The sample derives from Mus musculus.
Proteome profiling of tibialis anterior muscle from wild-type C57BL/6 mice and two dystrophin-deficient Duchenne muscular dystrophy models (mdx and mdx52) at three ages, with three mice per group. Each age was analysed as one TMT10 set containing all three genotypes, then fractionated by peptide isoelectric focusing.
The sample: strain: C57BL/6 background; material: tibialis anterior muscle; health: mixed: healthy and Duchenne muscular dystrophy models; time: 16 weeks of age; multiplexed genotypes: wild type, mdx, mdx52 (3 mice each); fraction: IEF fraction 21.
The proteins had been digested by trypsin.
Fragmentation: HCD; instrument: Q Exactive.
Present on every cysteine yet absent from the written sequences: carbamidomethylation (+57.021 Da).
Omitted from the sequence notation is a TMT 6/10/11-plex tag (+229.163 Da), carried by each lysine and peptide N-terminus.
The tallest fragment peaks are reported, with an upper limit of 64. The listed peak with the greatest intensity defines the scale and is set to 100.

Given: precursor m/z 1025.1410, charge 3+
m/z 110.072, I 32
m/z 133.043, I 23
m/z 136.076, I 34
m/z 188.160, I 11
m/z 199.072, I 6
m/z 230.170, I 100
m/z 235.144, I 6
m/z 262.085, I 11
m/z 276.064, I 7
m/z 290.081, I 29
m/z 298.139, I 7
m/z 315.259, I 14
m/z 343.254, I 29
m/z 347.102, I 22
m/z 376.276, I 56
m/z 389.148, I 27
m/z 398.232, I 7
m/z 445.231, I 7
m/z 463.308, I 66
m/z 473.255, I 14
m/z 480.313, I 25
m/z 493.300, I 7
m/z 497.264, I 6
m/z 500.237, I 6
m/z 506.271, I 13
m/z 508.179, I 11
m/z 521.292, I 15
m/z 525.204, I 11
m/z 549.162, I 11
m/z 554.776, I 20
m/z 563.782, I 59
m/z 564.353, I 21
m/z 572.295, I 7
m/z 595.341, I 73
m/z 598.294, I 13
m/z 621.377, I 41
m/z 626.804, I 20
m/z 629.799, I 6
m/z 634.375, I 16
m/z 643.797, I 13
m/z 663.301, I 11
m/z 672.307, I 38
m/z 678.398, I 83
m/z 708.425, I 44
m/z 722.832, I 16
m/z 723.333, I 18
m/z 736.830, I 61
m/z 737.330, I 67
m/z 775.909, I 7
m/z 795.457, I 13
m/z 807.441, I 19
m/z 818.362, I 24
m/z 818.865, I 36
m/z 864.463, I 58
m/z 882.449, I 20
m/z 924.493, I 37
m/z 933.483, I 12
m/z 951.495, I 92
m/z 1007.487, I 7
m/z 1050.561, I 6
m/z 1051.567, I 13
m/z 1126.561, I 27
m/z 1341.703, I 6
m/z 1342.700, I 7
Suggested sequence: IHN[Deamidated]LSESDCGEYVCEVSGEGGTSK
Estimated probability: 99%
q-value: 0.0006
Organism: Mus musculus
Stretches of unproven order: V13-E15
Identified fragments:
mz,ion
376.276,y1
463.308,y2
564.353,y3
621.377,y4
678.398,y5
807.441,y6
864.463,y7
951.495,y8
1050.561,y9
343.254,b1
480.313,b2
595.341,b3
708.425,b4
795.457,b5
398.232,b5++
924.493,b6
506.271,b7++
1126.561,b8
563.782,b8++
643.797,b9++
672.307,b10++
736.830,b11++
818.362,b12++
933.483,y8-H2O
497.264,b7-H2O++
554.776,b8-H2O++
663.301,b10-H2O++
315.259,a1
262.085,int. CE-CO
276.064,int. DC
290.081,int. CE
347.102,int. CGE
389.148,int. VCE
110.072,imm H
133.043,imm C(cam)
136.076,imm Y
230.170,tag ion
737.330,b11++ M+1
818.865,b12++ M+1